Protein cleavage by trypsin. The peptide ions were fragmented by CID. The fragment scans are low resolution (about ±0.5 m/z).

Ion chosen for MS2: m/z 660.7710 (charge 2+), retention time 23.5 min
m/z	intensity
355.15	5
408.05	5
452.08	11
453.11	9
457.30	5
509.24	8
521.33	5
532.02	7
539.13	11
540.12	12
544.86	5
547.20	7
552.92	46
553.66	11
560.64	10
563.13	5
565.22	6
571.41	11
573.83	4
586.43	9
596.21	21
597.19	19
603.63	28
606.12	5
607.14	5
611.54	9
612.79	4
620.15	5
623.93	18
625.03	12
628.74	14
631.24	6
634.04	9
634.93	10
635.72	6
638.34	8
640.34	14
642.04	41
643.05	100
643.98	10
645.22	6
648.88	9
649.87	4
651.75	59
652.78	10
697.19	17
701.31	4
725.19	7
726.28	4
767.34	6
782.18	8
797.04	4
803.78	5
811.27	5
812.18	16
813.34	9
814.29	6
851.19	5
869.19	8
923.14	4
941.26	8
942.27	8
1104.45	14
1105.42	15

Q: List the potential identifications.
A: SEYEDTGSGYGR
Certainty: high

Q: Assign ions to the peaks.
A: 452.08 y4, 539.13 y5, 596.21 y6, 697.19 y7, 812.18 y8, 941.26 y9, 1104.45 y10, 552.92 y10²⁺, 725.19 b6, 782.18 b7, 869.19 b8, 606.12 b5-H2O, 851.19 b8-H2O, 651.75 parent-H2O²⁺, 726.28 b6 isotope, 813.34 y8 isotope

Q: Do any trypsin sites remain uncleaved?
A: Missed cleavages: none.

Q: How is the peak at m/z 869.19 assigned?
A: m/z 869.19 is b8: the first 8 residues (SEYEDTGS), charge 1+.

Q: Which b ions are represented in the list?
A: b6, b7 and b8.

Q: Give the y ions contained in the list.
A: y4, y5, y6, y7, y8, y9 and y10.